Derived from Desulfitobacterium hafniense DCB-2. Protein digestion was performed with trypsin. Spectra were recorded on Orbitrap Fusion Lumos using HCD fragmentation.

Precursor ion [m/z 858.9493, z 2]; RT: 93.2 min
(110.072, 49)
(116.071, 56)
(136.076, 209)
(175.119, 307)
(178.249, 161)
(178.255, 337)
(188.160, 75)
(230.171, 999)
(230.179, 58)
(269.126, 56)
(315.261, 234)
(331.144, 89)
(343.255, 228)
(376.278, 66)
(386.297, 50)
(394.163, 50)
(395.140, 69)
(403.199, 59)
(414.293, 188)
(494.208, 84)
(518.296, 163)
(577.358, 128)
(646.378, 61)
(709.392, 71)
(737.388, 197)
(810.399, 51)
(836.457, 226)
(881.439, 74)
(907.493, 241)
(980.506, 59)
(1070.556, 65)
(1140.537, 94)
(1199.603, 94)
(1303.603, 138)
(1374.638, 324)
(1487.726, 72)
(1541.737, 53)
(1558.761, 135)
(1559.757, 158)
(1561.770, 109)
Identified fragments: 175.119: y1 | 518.296: y4 | 810.399: y6 | 881.439: y7 | 980.506: y8 | 1140.537: y9 | 1303.603: y10 | 1374.638: y11 | 343.255: b1 | 414.293: b2 | 577.358: b3 | 737.388: b4 | 836.457: b5 | 907.493: b6 | 1070.556: b7 | 1199.603: b8 | 315.261: a1 | 386.297: a2 | 709.392: a4 | 331.144: int C(cam)VA | 394.163: int YET | 395.140: int AYC(cam) | 494.208: int AYC(cam)V | 136.076: imm. Y | 230.171: intact tag
Likeliest peptide: (tmt)-IAYC(cam)VAYETIER
P(correct): 0.99
Modifications: a TMT 6/10/11-plex tag on the N-terminus and carbamidomethylation on C4
Molecular formula: C74[13C]4H122N17[15N]O23S
Share of listed intensity explained: 75%